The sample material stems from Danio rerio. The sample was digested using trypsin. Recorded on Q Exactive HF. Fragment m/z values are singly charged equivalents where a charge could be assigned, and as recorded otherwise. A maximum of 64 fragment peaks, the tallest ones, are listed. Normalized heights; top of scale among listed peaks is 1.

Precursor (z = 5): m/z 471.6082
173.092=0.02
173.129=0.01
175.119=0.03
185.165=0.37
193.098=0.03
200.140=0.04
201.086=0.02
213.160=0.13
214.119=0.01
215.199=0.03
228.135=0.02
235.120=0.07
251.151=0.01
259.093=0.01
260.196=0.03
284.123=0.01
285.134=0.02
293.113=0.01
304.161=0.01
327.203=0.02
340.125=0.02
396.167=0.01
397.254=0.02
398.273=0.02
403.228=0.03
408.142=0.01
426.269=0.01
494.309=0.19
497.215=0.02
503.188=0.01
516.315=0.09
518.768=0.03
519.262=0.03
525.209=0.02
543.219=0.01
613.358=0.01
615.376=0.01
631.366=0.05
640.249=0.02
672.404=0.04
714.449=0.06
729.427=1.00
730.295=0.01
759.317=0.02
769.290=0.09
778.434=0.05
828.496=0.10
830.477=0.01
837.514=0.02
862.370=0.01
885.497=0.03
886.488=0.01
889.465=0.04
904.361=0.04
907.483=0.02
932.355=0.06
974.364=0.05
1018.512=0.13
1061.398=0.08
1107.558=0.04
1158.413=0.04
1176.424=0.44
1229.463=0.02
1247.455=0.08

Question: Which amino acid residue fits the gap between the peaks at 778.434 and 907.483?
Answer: The spacing comes out at 129.049. That corresponds to glutamate (E), residue mass 129.043.

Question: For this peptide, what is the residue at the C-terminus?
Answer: K (lysine).

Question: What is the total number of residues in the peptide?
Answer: It has 19 residues.

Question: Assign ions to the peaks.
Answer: 260.196 y2+; 340.125 b3+; 397.254 y3+; 408.142 internal YED; 494.309 y4+; 503.188 b4+; 518.768 y8++; 543.219 internal EEFH; 631.366 y5+; 640.249 b5+; 769.290 b6+; 778.434 y6+; 889.465 y7-H2O+; 904.361 a7+; 907.483 y7+; 932.355 b7+; 1018.512 y8-H2O+; 1061.398 b8+; 1107.558 y9+; 1158.413 b9-H2O+; 1176.424 b9+; 1229.463 b10-H2O+; 1247.455 b10+

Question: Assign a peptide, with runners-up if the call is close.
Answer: SDHYHEYEDAAEEFHPHIK
Reliability: confident, 99%
Lower-ranked matches: -

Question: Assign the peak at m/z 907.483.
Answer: The m/z 907.483 peak is y7+, meaning the last 7 residues (EFHPHIK), charge 1+.